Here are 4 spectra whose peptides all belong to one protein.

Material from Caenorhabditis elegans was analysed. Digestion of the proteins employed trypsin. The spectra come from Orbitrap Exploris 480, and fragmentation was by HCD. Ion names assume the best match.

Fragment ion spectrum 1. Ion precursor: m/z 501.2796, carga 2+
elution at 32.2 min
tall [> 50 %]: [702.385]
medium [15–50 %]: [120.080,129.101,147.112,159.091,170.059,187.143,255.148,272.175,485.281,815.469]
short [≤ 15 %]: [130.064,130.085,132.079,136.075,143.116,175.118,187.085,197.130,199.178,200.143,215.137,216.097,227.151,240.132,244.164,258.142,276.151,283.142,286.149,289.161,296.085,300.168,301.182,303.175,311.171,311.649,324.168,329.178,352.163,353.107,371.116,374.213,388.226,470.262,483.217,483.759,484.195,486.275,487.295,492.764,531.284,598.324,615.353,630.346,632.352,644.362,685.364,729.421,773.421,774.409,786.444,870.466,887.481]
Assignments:
175.118 y1 +R
303.175 y2 +Q
374.213 y3 +A
487.295 y4 +I
615.353 y5 +Q
702.385 y6 +S
815.469 y7 +L
300.168 b2 +WL
286.149 y2-NH3
598.324 y5-NH3
685.364 y6-NH3
272.175 a2
492.764 precursor-NH3^2+
216.097 internal SQ
311.171 internal LSQ-H2O
329.178 internal LSQ
159.091 immonium W
Interpretation: WLSQIAQR
Reliability: 0.99

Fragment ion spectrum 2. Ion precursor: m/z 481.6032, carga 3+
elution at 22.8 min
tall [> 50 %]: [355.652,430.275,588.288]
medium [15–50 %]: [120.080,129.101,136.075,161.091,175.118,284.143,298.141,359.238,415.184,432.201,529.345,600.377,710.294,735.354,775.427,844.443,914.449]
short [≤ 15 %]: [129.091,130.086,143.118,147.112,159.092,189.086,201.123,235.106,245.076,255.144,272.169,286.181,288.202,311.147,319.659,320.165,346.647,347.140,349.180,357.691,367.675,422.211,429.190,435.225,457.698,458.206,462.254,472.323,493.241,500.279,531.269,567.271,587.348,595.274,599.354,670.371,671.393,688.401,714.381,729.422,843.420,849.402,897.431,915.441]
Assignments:
175.118 y1 +R
288.202 y2 +L
359.238 y3 +A
430.275 y4 +A
529.345 y5 +V
600.377 y6 +A
729.422 y7 +E
844.443 y8 +D
129.101 b2^2+ +KK
500.279 b4 +EN
599.354 b5 +V
714.381 b6 +D
357.691 b6^2+
843.420 b7 +E
422.211 b7^2+
914.449 b8 +A
349.180 b6-NH3^2+
897.431 b8-NH3
Interpretation: KKENVDEAVAALR
Reliability: 0.99

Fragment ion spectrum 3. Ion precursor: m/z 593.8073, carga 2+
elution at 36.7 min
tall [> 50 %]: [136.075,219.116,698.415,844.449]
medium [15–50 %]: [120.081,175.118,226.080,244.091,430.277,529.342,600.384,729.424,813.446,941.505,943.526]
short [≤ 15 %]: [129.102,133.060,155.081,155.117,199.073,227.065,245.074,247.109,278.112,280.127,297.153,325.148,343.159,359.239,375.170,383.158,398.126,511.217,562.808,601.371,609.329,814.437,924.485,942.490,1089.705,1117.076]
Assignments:
175.118 y1 +R
359.239 y3 +AL
430.277 y4 +A
529.342 y5 +V
600.384 y6 +A
729.424 y7 +E
844.449 y8 +D
943.526 y9 +V
244.091 b2 +EN
343.159 b3 +V
226.080 b2-H2O
227.065 b2-NH3
325.148 b3-H2O
245.074 internal DE
Interpretation: ENVDEAVAALR
Reliability: 0.99

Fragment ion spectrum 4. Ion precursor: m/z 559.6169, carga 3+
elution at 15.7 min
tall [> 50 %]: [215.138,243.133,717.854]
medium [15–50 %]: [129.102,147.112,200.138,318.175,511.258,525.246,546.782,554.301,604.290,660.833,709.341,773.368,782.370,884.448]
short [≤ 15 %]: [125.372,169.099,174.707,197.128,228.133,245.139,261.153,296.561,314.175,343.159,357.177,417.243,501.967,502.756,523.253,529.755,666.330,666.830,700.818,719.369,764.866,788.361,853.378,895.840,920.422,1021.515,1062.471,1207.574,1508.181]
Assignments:
147.112 y1 +K
261.153 y2 +N
318.175 y3 +G
417.243 y4 +V
554.301 y5 +H
884.448 y9
1021.515 y10 +H
511.258 y10^2+
546.782 y11^2+ +A
1207.574 y12 +D
604.290 y12^2+
660.833 y13^2+ +I
717.854 y14^2+ +N
782.370 y15^2+ +E
243.133 b2 +LE
357.177 b3 +N
129.102 y1-H2O
709.341 y14-NH3^2+
773.368 y15-H2O^2+
215.138 a2
200.138 internal NI-CO
228.133 internal NI
343.159 internal NID
Interpretation: LENIDAHGTTAHVGNK
Reliability: 0.99

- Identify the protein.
  DeHydrogenases, Short chain (dhs-13, O16619).

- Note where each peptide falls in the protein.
  KKENVDEAVAALR (44-56), ENVDEAVAALR (46-56), LENIDAHGTTAHVGNK (57-72), WLSQIAQR (212-219).

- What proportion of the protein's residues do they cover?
  That is 37 of 257 residues, so 14%.